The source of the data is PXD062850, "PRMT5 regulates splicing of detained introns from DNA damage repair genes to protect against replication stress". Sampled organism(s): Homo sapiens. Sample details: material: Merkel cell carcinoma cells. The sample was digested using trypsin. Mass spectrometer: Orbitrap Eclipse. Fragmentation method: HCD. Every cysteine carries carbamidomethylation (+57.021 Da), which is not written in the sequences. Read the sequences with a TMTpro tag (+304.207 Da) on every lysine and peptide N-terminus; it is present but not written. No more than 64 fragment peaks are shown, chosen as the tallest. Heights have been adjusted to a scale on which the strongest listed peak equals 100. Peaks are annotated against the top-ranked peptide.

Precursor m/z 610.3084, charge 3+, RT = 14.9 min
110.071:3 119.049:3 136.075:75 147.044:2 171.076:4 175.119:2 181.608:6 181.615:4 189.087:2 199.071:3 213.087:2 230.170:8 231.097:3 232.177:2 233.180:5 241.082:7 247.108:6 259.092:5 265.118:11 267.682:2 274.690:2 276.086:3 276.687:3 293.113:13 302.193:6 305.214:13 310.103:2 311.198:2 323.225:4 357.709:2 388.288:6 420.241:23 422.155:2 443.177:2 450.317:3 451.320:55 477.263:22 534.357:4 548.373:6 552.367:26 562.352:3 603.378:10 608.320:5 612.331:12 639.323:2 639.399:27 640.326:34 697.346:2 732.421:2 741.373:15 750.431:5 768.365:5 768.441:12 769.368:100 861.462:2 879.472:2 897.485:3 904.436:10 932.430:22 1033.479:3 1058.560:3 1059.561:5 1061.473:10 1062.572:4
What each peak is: y1 = 451.320 | y2 = 552.367 | y2^2 = 276.687 | y3 = 639.399 | y4 = 768.441 | y5 = 897.485 | b1 = 420.241 | b2 = 477.263 | b3 = 640.326 | b4 = 769.368 | b5 = 932.430 | b6 = 1061.473 | y2-H2O = 534.357 | y2-H2O^2 = 267.682 | y3-H2O^2 = 311.198 | y4-H2O = 750.431 | y5-H2O = 879.472 | a3 = 612.331 | a4 = 741.373 | a5 = 904.436 | a6 = 1033.479 | internal-ST-H2O = 171.076 | internal-ST = 189.087 | internal-EE-CO = 231.097 | internal-EE-H2O = 241.082 | internal-EE = 259.092 | internal-YE-CO = 265.118 | internal-YE = 293.113 | internal-EYE = 422.155 | imm Y = 136.075 | whole tag = 305.214
Proposed peptide: N[Deamidated]GYEYEESTK
Reliability: 0.99
Calculated monoisotopic mass: 1827.9024 Da | Explained intensity: 81% | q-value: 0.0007 | Species: Homo sapiens | Residues whose order the peaks leave open: none